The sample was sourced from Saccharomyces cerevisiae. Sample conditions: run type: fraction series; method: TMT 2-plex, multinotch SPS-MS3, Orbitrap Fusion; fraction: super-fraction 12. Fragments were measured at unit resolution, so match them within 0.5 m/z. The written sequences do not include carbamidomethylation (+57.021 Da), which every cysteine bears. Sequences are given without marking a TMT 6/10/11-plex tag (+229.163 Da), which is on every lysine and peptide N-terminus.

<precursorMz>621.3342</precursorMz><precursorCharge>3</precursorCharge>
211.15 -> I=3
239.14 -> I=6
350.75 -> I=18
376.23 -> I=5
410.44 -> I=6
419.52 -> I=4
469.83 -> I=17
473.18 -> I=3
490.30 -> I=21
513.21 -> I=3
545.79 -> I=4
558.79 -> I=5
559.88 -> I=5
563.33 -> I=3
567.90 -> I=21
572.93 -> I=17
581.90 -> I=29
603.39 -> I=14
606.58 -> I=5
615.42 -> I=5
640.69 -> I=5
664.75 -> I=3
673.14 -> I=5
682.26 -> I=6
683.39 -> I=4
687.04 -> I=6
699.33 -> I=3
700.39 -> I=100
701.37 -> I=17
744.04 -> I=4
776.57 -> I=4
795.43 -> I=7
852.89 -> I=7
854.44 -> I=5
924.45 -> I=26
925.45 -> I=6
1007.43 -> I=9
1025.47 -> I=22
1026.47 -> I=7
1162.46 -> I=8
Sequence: ECYIETHPLNK
Estimated confidence: 99%
Modified residues: only the fixed ones; Molecular formula: C77[13C]8H134N18[15N]2O24S; Precursor mass error: -0.1 ppm; Bond coverage: 8 of 10; Species: Saccharomyces cerevisiae; Measured neutral mass: 1860.981 Da
Marked peaks: 700.39 y4; 581.90 b7 2+; 924.45 b5; 1025.47 b6; 490.30 y2; 350.75 y4 2+ or y7-H2O 3+; 701.37 y4 M+1; 572.93 b7-H2O 2+; 469.83 y6 2+; 603.39 y3; 1007.43 b6-H2O; 1162.46 b7; 795.43 b4; 1026.47 b6 M+1; 682.26 b3; 925.45 b5 M+1; 687.04 b9 2+; 376.23 y1; 419.52 y5 2+; 513.21 b6 2+; 473.18 y2-NH3